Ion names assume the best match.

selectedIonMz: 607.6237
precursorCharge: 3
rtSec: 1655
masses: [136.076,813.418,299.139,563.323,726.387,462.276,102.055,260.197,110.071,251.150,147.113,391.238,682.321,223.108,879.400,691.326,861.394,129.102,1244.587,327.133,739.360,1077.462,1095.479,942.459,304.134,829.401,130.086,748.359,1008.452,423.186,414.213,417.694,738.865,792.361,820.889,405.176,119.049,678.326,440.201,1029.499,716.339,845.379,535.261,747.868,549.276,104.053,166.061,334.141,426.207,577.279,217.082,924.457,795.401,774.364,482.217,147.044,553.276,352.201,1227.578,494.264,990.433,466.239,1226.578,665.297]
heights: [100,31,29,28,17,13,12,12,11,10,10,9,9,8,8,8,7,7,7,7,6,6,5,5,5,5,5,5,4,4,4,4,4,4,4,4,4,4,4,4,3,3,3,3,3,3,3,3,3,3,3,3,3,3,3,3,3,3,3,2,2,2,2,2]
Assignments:
y1+: 147.113
y2+: 260.197
y3+: 391.238
y4+: 462.276
y5+: 563.323
y6+: 726.387
y7+: 813.418
y8+: 942.459
y9+: 1029.499
y11+: 1244.587
y12++: 691.326
y13++: 747.868
y14++: 829.401
b2+: 327.133
b4+: 577.279
b5+: 678.326
b6+: 792.361
b7+: 879.400
b7++: 440.201
b8+: 1008.452
b9+: 1095.479
y1-H2O+: 129.102
y1-NH3+: 130.086
y7-H2O+: 795.401
y8-H2O+: 924.457
y11-H2O+: 1226.578
y12-H2O++: 682.321
y13-H2O++: 738.865
y13-NH3++: 739.360
y14-NH3++: 820.889
b6-H2O+: 774.364
b7-H2O+: 861.394
b8-H2O+: 990.433
b9-H2O+: 1077.462
a2+: 299.139
internal-SE: 217.082
internal-LH: 251.150
internal-TAM: 304.134
internal-LHT: 352.201
internal-YLH: 414.213
internal-SYTA: 423.186
internal-LHTN: 466.239
Imm-E: 102.055
Imm-M: 104.053
Imm-H: 110.071
Imm-Y: 136.076
y11-H2O+ isotope: 1227.578
Peptide: YYLHTNSESYTAMLK (99%)
Chemical formula: C82H121N19O26S | Mass error: +2.3 ppm | Intensity explained: 88% | Bonds covered: 14 of 14 | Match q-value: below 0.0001 | From protein: Cytochrome c domain-containing protein (Celly_0453, F0R9G6) | Protein's organism: Cellulophaga lytica | Measured neutral mass: 1819.849 Da

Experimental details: Species in the dataset: Cellulophaga lytica and Pseudosulfitobacter pseudonitzschiae. Sample details: material: cells from agar colonies; medium: RMAR agar (1.2% agar). For digestion, trypsin was used. Data were collected with HCD fragmentation on Orbitrap Exploris 480.